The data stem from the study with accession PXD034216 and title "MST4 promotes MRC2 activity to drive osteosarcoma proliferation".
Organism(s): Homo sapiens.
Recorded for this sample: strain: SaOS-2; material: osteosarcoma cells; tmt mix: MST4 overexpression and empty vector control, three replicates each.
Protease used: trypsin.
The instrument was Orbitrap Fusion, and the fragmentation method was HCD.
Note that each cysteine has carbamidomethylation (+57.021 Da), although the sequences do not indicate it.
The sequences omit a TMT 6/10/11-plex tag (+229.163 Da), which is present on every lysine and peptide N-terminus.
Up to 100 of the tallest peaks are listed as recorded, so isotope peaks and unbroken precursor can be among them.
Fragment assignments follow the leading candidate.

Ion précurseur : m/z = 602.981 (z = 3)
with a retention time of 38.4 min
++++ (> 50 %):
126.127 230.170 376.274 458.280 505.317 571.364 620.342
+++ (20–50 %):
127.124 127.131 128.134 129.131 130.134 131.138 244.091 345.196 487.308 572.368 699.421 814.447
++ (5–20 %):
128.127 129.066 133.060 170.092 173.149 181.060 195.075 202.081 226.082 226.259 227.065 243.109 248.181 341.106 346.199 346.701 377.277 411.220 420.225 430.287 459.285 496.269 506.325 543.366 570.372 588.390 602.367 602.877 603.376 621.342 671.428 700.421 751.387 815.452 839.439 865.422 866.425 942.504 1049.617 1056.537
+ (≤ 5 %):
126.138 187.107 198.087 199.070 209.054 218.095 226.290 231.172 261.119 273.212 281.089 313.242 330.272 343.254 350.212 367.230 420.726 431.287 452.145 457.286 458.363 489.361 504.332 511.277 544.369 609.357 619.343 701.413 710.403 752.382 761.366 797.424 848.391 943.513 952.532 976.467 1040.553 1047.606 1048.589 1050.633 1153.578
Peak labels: 126.127 = tag reporter; 127.124 = tag reporter; 127.131 = tag reporter; 128.127 = tag reporter; 128.134 = tag reporter; 129.131 = tag reporter; 130.134 = tag reporter; 131.138 = tag reporter; 230.170 = whole tag; 231.172 = whole tag isotope; 243.109 = int QN; 244.091 = int QD; 345.196 = b1; 346.199 = b1 isotope; 376.274 = y1; 377.277 = y1 isotope; 430.287 = a2; 431.287 = a2 isotope; 458.280 = b2; 459.285 = b2 isotope; 487.308 = y2-H2O; 505.317 = y2; 506.325 = y2 isotope; 543.366 = a3; 544.369 = a3 isotope; 571.364 = b3; 572.368 = b3 isotope; 620.342 = y3; 621.342 = y3 isotope; 671.428 = a4; 699.421 = b4; 700.421 = b4 isotope; 751.387 = y4; 797.424 = b5-NH3; 814.447 = b5; 815.452 = b5 isotope; 848.391 = y5-NH3; 865.422 = y5; 866.425 = y5 isotope; 942.504 = b6; 943.513 = b6 isotope
What it could be:
1. DLIQDQNMDEK 0.99
Chemical formula: C70[13C]8H129N17[15N]2O27S
Calculated mass: 1805.9235 Da
Explained intensity: 76%
Backbone bonds with an ion: 10 of 10
Measured neutral mass: 1805.921 Da
Order not fixed by the main ion series: none